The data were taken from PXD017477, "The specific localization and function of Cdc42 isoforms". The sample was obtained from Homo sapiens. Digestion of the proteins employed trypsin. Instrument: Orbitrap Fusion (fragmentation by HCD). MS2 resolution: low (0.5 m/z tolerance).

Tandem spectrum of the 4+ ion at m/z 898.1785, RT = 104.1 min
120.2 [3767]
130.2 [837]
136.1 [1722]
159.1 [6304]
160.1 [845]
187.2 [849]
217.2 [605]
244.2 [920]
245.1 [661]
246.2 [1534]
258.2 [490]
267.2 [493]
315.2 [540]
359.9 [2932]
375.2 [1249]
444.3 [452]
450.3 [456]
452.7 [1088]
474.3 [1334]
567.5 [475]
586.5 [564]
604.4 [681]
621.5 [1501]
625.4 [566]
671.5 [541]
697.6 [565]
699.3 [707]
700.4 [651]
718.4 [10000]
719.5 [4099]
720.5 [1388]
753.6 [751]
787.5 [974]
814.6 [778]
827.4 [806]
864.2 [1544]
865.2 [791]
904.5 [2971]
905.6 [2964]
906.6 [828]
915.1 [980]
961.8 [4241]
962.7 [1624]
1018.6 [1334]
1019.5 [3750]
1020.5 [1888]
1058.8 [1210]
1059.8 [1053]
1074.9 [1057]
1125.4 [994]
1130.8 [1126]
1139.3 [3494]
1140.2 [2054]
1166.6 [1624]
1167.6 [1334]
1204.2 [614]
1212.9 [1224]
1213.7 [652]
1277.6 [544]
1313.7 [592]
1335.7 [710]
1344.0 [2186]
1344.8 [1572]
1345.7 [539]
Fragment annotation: 120.2 -> immonium F, 136.1 -> immonium Y, 159.1 -> immonium W, 246.2 -> y2, 359.9 -> y6 2+, 375.2 -> y3, 452.7 -> y7 2+, 474.3 -> y4, 621.5 -> y5, 699.3 -> b5, 718.4 -> y6, 719.5 -> y6 isotope, 814.6 -> b13 2+, 827.4 -> b6, 864.2 -> b14 2+, 904.5 -> y7, 1019.5 -> y8, 1020.5 -> y8 isotope, 1139.3 -> b19 2+ or b28 3+, 1166.6 -> y9, 1212.9 -> b20 2+, 1313.7 -> y10, 1344.0 -> b22 2+
Possible sequences:
1. WFEHVQETKPTIMVTYNGDFFDWPFVEAR (strong, 90%)
Modified residues: none
Chemical formula: C170H233N39O46S
Monoisotopic mass: 3588.6813 Da
Precursor mass error: +1.0 ppm
Matched intensity: 58%
Cleavages seen: 13 of 28
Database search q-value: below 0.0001
Observed mass: 3588.685 Da
Order not fixed by the main ion series: W1-V5, E7-M13, T15-D19, A28-R29